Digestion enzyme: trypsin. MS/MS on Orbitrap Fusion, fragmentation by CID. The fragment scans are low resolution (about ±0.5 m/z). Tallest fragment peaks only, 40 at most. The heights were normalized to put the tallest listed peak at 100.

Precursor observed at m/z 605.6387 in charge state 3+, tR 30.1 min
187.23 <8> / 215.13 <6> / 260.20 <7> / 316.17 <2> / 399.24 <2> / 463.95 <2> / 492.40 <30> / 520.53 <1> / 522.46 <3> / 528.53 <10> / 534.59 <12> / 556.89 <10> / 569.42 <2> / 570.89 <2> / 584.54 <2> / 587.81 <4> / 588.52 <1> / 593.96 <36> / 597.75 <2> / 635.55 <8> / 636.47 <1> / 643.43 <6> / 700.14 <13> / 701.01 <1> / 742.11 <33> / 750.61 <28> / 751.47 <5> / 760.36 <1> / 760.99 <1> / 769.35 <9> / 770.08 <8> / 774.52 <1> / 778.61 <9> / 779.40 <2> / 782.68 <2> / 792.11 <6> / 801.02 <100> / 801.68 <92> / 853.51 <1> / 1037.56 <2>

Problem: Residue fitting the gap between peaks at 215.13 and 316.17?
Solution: Here the gap is 101.04, a match for threonine (T) with its residue mass of 101.05.

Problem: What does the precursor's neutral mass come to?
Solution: Neutral mass: 1813.894 Da; formula: (m/z − 1.00728) × 3.

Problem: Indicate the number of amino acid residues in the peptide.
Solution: Residues: 17.

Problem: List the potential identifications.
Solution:
1. DVTTEETIGDGGHKDIK | 99%

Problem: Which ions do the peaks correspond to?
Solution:
y2	260.20
y9^2	463.95
y11^2	570.89
y12^2	635.55
y13^2	700.14
y14^2	750.61
y15^2	801.02
y15^3	534.59
b2	215.13
b3	316.17
b15^2	778.61
b16^3	556.89
y15-18^2	792.11
b10-18^2	522.46
b15-18^2	769.35
a2	187.23

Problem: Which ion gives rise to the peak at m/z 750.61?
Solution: The ion y14^2 accounts for m/z 750.61: the last 14 residues (TEETIGDGGHKDIK), charge 2+.

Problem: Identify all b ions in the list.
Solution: b2, b3, b15 and b16.